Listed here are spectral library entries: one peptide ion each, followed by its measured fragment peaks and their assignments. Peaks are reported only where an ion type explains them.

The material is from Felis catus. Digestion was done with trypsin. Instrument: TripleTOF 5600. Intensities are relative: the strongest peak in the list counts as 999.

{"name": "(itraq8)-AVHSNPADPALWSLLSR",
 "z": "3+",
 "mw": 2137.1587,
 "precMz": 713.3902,
 "mz_array": [110.072, 141.103, 159.091, 169.098, 175.119, 201.124, 262.154, 284.124, 305.212, 350.209, 375.230, 376.249, 447.316, 475.316, 488.315, 575.355, 584.391, 612.375, 681.398, 699.409, 761.435, 795.448, 813.449, 874.505, 910.517, 945.564, 981.540, 1042.599, 1079.541, 1096.572, 1157.634, 1325.736],
 "intensity_array": [306, 100, 87, 131, 109, 37, 35, 233, 60, 77, 37, 547, 102, 475, 46, 105, 39, 214, 74, 36, 129, 87, 208, 157, 54, 35, 43, 999, 39, 126, 53, 53],
 "ion": ["imm. H", "PA-CO internal", "imm. W", "PA internal", "y_1", "SL internal", "y_2", "PAD internal", "cleaved tag", "b_4++", "y_3", "b_1", "a_2", "b_2", "y_4", "y_5", "a_3", "b_3", "b_4-H2O", "b_4", "y_6", "b_5-H2O", "b_5", "y_7", "b_6", "y_8", "b_7", "y_9", "b_8-NH3", "b_8", "y_10", "y_12"]}
Match probability: 0.99

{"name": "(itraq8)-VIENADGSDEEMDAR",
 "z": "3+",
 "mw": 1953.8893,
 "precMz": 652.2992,
 "mz_array": [175.122, 246.156, 305.211, 361.184, 404.284, 492.217, 517.363, 621.277, 732.304, 750.308, 1009.379],
 "intensity_array": [702, 999, 386, 273, 878, 168, 547, 400, 348, 315, 216],
 "ion": ["y_1", "y_2", "cleaved tag", "y_3", "b_1", "y_4", "b_2", "y_5", "y_6-H2O", "y_6", "y_9"]}
Match probability: 0.99

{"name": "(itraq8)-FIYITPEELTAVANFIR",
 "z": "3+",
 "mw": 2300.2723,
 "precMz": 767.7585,
 "mz_array": [136.076, 158.092, 175.116, 271.177, 288.203, 356.144, 424.289, 452.280, 549.317, 565.359, 620.352, 700.433, 719.423, 728.430, 790.461, 841.503, 891.501, 942.561, 1115.636, 1359.750],
 "intensity_array": [312, 120, 466, 154, 380, 380, 152, 643, 126, 729, 214, 999, 187, 726, 262, 219, 354, 278, 194, 132],
 "ion": ["imm. Y", "y_1-NH3", "y_1", "y_2-NH3", "y_2", "PEE internal", "a_1", "b_1", "y_4", "b_2", "y_5", "a_3", "y_6", "b_3", "y_7", "b_4", "y_8", "b_5", "y_10-H2O", "y_12"]}
Match probability: 0.99